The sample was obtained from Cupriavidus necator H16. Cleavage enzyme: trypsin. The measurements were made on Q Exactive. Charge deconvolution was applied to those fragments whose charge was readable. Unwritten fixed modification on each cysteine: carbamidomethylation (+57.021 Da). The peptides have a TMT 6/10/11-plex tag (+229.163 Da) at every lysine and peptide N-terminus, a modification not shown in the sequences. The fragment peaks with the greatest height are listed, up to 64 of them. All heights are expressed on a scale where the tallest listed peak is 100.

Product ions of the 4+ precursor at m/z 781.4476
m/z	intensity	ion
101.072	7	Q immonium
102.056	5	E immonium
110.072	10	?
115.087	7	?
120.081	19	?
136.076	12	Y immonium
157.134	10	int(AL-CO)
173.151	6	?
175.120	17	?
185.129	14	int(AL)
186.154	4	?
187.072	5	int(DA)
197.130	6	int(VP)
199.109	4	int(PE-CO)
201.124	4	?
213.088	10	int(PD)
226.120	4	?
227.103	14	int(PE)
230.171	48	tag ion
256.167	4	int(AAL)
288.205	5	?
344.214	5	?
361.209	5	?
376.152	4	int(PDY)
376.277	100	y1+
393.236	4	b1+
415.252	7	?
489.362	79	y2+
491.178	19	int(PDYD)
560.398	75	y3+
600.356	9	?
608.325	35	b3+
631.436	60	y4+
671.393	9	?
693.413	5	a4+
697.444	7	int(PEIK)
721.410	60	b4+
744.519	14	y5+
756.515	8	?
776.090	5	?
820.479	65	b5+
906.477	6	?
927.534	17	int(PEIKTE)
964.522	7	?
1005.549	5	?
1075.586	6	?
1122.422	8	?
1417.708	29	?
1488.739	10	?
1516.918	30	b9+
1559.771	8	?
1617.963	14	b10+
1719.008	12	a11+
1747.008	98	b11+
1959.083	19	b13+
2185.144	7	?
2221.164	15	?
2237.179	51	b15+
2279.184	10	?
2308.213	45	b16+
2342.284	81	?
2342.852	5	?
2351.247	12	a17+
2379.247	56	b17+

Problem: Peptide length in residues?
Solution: 22 amino acid residues.

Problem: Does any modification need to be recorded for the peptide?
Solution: No, none.

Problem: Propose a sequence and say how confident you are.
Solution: YSQLVPEIKTEPDYDAALAALK
Confidence: 99%

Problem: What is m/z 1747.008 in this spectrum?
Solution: The ion at m/z 1747.008 is b11+, corresponding to the first 11 residues (YSQLVPEIKTE), charge 1+.